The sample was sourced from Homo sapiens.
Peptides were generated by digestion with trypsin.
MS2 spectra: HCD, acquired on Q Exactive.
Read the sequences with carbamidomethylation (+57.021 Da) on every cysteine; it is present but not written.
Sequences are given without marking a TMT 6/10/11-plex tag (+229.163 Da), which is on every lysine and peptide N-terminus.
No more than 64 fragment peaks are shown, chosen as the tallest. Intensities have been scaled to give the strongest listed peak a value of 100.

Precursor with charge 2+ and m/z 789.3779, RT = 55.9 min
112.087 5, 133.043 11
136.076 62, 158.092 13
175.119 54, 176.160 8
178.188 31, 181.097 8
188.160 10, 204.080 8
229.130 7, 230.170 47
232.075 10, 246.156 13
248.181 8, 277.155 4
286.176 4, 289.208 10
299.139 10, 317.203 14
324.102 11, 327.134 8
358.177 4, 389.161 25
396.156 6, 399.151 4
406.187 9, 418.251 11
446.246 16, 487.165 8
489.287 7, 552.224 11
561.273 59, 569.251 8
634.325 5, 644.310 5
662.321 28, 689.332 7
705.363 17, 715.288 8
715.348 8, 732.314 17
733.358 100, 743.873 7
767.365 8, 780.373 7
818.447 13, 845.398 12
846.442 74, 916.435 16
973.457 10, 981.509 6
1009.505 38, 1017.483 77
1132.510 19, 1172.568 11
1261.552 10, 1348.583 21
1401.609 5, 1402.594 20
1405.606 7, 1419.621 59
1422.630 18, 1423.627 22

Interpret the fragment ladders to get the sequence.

The uncharged mass of the precursor at m/z 789.3779 (2+) is 1576.741 Da.

Stepping through the y ions from the C-terminus, beginning from water plus a proton (19.018):
y1 175.119: +156.101 = R
y2 246.156: +71.037 = A
y3 406.187: +160.031 = C(+57.02)
y4 569.251: +163.064 = Y
y5 732.314: +163.063 = Y
y6 845.398: +113.084 = L/I
y7 916.435: +71.037 = A
y8 1017.483: +101.048 = T
y9 1132.510: +115.027 = D
y10 1261.552: +129.042 = E
Last y ion to whole peptide (MH+): 316.20 = S with the terminal +229.16

b-ion series, N-terminus onward, starting at 1.007 (a proton):
b1 317.203: +316.196 = S with the terminal +229.16
b2 446.246: +129.043 = E
b3 561.273: +115.027 = D
b4 662.321: +101.048 = T
b5 733.358: +71.037 = A
b6 846.442: +113.084 = L/I
b7 1009.505: +163.063 = Y
b8 1172.568: +163.063 = Y
Interval from the last b ion to the full peptide (MH+ less H2O): 387.17 = a gap that this step does not resolve

The peptide comes out as SEDTALYYCAR, calculated mass 1576.739 Da. The ladders do not distinguish L from I.

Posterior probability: 99%
Matched peaks: y1+ = 175.119, y2+ = 246.156, y3+ = 406.187, y4+ = 569.251, y5+ = 732.314, y6+ = 845.398, y7+ = 916.435, y8+ = 1017.483, y9+ = 1132.510, y10+ = 1261.552, b1+ = 317.203, b2+ = 446.246, b3+ = 561.273, b4+ = 662.321, b5+ = 733.358, b6+ = 846.442, b7+ = 1009.505, b8+ = 1172.568, y1-NH3+ = 158.092, y2-NH3+ = 229.130, y3-NH3+ = 389.161, y4-NH3+ = 552.224, y5-NH3+ = 715.288, b4-H2O+ = 644.310, b5-H2O+ = 715.348, a1+ = 289.208, a2+ = 418.251, a4+ = 634.325, a5+ = 705.363, a6+ = 818.447, a7+ = 981.509, precursor-H2O++ = 780.373, CA-CO internal = 204.080, CA internal = 232.075, LY internal = 277.155, TAL internal = 286.176, YY-CO internal = 299.139, YC internal = 324.102, YY internal = 327.134, YYC internal = 487.165, imm(R-NH3) = 112.087, imm(C(cam)) = 133.043, imm(Y) = 136.076, cleaved tag = 230.170